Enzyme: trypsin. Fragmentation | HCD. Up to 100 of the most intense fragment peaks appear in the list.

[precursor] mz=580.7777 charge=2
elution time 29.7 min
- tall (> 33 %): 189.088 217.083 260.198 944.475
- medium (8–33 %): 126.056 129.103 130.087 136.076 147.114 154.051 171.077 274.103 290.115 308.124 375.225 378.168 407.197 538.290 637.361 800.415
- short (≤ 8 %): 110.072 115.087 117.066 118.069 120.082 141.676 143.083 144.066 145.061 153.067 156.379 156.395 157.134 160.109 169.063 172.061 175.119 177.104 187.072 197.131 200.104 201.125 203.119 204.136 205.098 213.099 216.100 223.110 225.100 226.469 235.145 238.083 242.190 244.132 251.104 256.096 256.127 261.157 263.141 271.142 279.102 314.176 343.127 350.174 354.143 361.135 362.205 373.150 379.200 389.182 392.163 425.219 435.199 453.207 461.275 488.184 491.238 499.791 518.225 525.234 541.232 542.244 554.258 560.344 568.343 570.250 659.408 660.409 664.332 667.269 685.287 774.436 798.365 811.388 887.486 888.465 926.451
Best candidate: SEGSYVYDIK, near certain, 99%
Modifications: none
Chemical formula: C52H77N11O19
Theoretical neutral mass: 1159.5397 Da
Backbone bonds with an ion: 8 of 9
Neutral mass: 1159.541 Da
Residues whose order the peaks leave open: S1-E2
Fragment ions: 117.066 is int. GS-CO, 129.103 is y1-H2O, 130.087 is y1-NH3, 136.076 is Y immonium, 145.061 is int. GS, 147.114 is y1, 169.063 is int. EG-H2O, 187.072 is int. EG, 189.088 is a2, 217.083 is b2, 223.110 is int. SY-CO, 235.145 is int. YV-CO, 251.104 is int. SY, 256.096 is b3-H2O, 260.198 is y2, 263.141 is int. YV, 274.103 is b3, 290.115 is int. GSY-H2O, 308.124 is int. GSY, 343.127 is b4-H2O, 350.174 is int. SYV, 361.135 is b4, 375.225 is y3, 378.168 is int. VYD, 407.197 is int. GSYV, 538.290 is y4, 541.232 is int. YVYD, 637.361 is y5, 800.415 is y6, 944.475 is y8
Apparently also in the isolation window: AAQLDVVVTNK [z=2] - 143.083 is b2, 261.157 is y2, 271.142 is b3, 362.205 is y3, 461.275 is y4, 560.344 is y5, 659.408 is y6, 774.436 is y7